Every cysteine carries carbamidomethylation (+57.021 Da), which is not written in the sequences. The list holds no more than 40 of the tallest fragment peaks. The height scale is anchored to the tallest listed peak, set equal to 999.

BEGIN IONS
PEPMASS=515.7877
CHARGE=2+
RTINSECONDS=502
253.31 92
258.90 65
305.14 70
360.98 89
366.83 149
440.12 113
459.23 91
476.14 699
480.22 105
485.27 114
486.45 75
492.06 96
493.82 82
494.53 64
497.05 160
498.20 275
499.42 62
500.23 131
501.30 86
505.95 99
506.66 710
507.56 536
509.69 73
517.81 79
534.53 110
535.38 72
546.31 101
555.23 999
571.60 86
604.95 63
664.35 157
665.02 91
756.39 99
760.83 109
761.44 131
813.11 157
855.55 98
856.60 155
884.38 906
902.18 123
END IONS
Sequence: LRVADNSGAK
Chance of being right: 0.99
PTMs: none
Monoisotopic mass: 1029.5567 Da
Error: +4.0 ppm
Matched intensity: 50%
Backbone bonds with an ion: 5 of 9
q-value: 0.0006
Protein: Large ribosomal subunit protein uL14 (rplN, A0A2T5IP84)
Residues whose order the peaks leave open: L1-R2, V3-A4, N6-S7, G8-A9
Ions assigned:
b5	555.23
b9	884.38
parent-H2O²⁺	506.66
y5	476.14
y8	761.44
b4	440.12
b7	756.39
y9²⁺ or y5-NH3	459.23

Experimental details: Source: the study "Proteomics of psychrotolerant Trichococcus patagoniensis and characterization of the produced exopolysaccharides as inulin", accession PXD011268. The biological material was derived from Trichococcus patagoniensis. Sample details: strain: DSM 18806T; material: cells; treatment: growth at 0 °C; extract: French press lysate, in-gel tryptic digest; fraction: gel slice d. The digest was prepared with trypsin. The mass spectrometer used was LTQ Orbitrap, with CID as the fragmentation method. Fragment tolerance: 0.5 m/z.